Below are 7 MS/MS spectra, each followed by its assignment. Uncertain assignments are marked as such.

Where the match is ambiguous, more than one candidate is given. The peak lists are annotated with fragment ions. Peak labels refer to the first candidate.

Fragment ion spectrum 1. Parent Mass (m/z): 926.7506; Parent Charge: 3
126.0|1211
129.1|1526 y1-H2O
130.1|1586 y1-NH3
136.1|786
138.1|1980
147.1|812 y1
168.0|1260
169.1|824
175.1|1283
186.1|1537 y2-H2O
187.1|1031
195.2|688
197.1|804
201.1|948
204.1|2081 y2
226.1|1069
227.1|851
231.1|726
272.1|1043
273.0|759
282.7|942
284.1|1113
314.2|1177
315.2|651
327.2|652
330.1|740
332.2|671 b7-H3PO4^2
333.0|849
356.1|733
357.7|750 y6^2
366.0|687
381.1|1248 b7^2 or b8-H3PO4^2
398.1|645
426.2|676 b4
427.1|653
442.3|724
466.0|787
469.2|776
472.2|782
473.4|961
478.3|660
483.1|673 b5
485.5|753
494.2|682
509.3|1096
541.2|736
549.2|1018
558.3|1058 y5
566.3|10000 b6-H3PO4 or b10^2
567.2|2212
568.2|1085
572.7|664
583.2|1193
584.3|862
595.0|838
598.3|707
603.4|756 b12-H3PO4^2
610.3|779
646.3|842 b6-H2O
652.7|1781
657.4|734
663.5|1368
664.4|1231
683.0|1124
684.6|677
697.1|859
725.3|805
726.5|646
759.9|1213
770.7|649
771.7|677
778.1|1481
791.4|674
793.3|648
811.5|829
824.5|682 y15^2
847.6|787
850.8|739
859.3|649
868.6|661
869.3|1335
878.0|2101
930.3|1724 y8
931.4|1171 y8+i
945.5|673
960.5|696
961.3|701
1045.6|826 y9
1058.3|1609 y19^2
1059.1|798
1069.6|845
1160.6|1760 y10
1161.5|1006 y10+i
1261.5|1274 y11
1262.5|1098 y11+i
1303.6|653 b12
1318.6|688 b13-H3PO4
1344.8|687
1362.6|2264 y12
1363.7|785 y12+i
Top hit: APTRGT(ph)PPWSDGLTTDDSERPQEGK (0.70); APTRGTPPWS(ph)DGLTTDDSERPQEGK (0.20); APT(ph)RGTPPWSDGLTTDDSERPQEGK (0.05)
Too few site-determining ions to place the modification firmly.

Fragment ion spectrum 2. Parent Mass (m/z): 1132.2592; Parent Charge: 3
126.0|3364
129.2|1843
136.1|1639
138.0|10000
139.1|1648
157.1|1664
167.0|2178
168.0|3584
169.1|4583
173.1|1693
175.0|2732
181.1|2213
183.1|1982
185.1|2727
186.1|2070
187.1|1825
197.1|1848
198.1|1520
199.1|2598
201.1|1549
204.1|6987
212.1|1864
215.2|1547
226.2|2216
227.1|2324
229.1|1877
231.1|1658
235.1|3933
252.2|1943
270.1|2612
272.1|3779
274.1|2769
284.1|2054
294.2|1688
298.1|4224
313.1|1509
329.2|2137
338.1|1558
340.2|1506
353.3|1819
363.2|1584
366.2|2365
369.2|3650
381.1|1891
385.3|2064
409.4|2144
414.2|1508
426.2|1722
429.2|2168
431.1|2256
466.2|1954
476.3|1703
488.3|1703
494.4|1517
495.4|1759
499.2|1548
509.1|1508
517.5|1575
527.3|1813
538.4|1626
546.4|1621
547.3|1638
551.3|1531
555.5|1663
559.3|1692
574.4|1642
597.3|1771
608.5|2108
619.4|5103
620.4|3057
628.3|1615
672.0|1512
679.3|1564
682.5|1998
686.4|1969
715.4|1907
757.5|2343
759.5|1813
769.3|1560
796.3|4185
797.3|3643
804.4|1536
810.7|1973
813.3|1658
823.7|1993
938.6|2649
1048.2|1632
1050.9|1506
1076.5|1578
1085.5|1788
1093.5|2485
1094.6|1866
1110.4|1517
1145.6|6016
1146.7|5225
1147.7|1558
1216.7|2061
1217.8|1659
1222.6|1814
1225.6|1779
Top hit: none found

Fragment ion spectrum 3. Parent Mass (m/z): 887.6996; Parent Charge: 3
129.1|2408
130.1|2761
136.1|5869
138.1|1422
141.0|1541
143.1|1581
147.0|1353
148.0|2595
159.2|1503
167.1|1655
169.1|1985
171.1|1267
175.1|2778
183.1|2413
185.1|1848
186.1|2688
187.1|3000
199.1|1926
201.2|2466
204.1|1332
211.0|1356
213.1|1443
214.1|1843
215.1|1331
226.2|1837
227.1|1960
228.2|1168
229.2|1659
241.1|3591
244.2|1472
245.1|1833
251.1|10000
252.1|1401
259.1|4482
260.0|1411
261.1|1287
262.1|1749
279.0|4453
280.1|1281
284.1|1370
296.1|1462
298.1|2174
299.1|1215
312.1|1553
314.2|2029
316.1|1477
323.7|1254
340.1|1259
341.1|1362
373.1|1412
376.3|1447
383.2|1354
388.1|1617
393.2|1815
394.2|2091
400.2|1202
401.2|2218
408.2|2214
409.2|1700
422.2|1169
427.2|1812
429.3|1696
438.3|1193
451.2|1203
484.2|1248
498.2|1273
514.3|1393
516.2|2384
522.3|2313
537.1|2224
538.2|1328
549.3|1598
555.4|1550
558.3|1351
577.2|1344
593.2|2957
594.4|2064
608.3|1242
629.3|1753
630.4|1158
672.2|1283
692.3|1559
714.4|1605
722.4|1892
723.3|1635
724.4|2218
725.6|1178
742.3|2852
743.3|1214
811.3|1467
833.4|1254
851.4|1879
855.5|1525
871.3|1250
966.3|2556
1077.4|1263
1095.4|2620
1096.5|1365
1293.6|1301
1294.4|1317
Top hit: no confident match

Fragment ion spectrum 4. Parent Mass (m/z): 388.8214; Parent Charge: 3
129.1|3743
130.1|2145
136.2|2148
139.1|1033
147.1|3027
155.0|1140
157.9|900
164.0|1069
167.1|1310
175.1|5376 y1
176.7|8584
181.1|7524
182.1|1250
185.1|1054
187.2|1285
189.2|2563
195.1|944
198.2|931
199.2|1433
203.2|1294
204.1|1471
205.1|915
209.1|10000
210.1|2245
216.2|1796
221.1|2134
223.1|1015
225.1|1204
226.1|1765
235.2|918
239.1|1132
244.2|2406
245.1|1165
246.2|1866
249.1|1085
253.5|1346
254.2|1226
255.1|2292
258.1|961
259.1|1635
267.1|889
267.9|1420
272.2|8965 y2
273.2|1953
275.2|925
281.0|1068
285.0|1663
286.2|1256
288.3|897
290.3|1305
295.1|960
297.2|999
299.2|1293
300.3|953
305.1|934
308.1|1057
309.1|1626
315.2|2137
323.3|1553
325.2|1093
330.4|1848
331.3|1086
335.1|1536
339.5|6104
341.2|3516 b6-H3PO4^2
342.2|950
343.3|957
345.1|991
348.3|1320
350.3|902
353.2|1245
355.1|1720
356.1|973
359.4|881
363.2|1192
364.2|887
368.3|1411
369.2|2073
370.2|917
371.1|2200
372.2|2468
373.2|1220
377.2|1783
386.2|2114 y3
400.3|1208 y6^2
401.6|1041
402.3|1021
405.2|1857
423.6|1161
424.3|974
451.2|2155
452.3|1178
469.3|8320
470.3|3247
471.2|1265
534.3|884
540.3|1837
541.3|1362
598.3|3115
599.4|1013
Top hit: S(ph)PTHEM(ox)NPR (0.80); SPT(ph)HEM(ox)NPR (0.20)
Too few site-determining ions to place the modification firmly.

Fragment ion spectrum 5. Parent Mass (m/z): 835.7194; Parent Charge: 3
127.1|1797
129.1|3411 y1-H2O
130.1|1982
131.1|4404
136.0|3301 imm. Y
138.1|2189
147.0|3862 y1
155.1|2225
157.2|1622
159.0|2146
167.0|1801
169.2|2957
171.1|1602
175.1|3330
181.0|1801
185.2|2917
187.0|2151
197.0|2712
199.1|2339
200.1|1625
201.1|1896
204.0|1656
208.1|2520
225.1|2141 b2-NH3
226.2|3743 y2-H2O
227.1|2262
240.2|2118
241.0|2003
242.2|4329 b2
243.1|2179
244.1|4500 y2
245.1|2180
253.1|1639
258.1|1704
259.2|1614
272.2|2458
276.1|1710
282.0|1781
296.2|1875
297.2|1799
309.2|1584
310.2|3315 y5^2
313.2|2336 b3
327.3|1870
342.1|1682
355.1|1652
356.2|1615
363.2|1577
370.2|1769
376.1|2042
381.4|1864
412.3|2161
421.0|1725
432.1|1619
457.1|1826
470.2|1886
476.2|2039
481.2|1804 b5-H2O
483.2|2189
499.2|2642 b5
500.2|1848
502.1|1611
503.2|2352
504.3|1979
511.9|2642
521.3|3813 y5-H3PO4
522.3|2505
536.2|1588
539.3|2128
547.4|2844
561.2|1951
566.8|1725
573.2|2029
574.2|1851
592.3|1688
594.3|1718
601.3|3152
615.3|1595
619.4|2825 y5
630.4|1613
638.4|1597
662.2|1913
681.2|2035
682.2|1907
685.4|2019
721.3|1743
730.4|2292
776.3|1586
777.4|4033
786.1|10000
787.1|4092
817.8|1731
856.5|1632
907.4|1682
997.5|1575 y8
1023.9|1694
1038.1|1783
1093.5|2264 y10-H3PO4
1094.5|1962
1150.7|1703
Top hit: LQAADEEEELEGPPSYKPPT(ph)PK (0.98)
Modified residues: phosphorylation on T20

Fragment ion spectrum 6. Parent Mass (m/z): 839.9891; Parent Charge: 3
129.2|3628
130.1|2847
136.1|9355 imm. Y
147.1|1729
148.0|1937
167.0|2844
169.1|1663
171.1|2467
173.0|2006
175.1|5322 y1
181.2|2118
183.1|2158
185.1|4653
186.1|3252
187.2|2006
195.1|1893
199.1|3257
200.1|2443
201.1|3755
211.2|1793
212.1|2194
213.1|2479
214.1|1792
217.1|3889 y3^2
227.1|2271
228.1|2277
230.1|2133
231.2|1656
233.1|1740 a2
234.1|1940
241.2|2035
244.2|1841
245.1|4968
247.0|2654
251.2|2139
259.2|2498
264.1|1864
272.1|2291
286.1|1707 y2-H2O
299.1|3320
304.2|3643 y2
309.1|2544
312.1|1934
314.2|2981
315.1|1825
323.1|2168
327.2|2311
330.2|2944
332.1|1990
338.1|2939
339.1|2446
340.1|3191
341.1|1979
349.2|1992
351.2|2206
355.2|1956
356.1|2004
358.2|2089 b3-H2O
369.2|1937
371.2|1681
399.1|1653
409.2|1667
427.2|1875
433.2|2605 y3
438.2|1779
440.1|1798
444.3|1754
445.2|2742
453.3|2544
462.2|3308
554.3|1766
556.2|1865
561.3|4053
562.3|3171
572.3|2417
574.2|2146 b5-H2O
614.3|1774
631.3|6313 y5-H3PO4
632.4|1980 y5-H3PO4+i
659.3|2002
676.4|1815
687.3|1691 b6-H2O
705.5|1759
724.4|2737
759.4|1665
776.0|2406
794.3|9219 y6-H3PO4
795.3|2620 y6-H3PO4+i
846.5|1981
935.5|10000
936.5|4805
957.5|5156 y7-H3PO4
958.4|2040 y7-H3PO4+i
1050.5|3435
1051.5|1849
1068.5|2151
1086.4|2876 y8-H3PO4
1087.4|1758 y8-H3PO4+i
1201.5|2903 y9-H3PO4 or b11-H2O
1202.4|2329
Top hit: EMDESLANLSEDEYYS(ph)EEER (0.95)
Modified residues: phosphorylation on S16

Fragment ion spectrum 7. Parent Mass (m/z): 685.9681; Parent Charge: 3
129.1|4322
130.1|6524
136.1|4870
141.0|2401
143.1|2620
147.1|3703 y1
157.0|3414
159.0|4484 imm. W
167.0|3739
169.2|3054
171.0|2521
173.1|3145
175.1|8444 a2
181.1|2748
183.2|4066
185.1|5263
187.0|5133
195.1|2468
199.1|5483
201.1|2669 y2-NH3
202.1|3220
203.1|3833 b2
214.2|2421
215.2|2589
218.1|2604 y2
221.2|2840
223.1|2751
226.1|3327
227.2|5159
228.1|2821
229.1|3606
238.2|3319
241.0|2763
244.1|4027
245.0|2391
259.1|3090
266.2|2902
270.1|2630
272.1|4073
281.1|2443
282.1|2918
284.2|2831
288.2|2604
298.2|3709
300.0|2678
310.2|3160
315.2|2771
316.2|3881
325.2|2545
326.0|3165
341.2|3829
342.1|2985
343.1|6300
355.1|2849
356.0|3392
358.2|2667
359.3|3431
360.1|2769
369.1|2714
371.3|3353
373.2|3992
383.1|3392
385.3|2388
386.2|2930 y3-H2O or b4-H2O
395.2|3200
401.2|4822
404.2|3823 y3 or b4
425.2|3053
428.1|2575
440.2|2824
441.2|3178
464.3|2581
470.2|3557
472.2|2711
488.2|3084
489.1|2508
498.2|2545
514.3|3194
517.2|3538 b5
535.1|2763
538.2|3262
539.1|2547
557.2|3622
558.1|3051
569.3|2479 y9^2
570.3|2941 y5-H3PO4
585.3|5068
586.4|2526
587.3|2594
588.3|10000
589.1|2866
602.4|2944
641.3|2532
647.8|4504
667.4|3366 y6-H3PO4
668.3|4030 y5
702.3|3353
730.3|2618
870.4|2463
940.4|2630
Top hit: MASNIFGTPEENPPS(ph)WAK (0.70); MASNIFGT(ph)PEENPPSWAK (0.25)
Too few site-determining ions to place the modification firmly.

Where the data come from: Organism of origin: Mus musculus. Instrument = Orbitrap Fusion Lumos. Expect fragment mass errors of up to 0.5 m/z.